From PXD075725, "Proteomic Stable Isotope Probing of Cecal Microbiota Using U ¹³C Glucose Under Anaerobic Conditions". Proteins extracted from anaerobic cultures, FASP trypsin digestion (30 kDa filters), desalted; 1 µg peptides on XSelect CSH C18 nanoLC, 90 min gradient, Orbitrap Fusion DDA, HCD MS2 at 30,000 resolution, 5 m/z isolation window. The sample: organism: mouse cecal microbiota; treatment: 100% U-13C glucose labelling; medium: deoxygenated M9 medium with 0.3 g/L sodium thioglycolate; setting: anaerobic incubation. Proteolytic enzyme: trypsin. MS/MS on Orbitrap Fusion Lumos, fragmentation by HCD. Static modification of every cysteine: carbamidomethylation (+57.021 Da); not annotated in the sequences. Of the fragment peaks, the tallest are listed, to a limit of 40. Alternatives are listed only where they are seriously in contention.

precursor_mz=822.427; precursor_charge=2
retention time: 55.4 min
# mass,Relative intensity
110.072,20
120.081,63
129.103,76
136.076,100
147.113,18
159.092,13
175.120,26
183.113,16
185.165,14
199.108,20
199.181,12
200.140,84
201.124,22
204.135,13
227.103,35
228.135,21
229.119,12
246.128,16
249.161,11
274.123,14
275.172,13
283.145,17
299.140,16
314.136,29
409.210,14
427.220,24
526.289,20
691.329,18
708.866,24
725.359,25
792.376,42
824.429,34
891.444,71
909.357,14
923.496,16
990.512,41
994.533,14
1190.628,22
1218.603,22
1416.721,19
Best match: NLPESLVVTSVDDAGK - 99%
Calculated monoisotopic mass: 1642.8414 Da
Ion assignments:
129.103 → y(1)-H2O
147.113 → y(1)
200.140 → a(2)
204.135 → y(2)
228.135 → b(2)
275.172 → y(3)
314.136 → internal PES
427.220 → internal LPES
526.289 → internal PESLV
691.329 → y(7)
708.866 → y(14)++
792.376 → y(8)
891.444 → y(9)
990.512 → y(10)
1190.628 → y(12)
1416.721 → y(14)